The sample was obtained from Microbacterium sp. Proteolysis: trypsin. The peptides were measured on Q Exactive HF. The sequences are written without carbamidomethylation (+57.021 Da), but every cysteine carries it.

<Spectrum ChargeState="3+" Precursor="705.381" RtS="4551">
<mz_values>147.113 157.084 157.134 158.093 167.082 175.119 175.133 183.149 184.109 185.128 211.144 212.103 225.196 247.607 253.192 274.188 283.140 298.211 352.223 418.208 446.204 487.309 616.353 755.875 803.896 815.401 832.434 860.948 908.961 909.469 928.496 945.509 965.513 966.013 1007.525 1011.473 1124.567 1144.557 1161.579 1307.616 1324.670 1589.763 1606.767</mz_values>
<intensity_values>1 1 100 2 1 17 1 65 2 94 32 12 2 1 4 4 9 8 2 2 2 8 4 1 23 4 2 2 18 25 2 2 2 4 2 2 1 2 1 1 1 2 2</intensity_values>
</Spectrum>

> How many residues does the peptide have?
19 residues in total.

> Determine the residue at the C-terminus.
Arginine, R.

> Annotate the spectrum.
a2 = 157.13, y1-NH3 = 158.09, y1 = 175.12, int(LP-CO) = 183.15, int(PN-CO) = 184.11, b2 = 185.13, int(LP) = 211.14, int(PN) = 212.10, y2 = 274.19, int(PNA) = 283.14, b3 = 298.21, int(PNAY) = 446.20, y4 = 487.31, y5 = 616.35, y14^2 = 803.90, y7-NH3 = 815.40, y7 = 832.43, y16^2 = 908.96, y16^2 isotope = 909.47, y8-NH3 = 928.50, y8 = 945.51, y17^2 = 965.51, y10-NH3 = 1144.56, y10 = 1161.58, y11-NH3 = 1307.62, y11 = 1324.67, y14-NH3 = 1589.76, y14 = 1606.77

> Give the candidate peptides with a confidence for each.
1. AILPLPNAYSELSEEGRVR: 99%

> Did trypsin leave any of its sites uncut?
missed=1; after R17.

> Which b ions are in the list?
b2 and b3.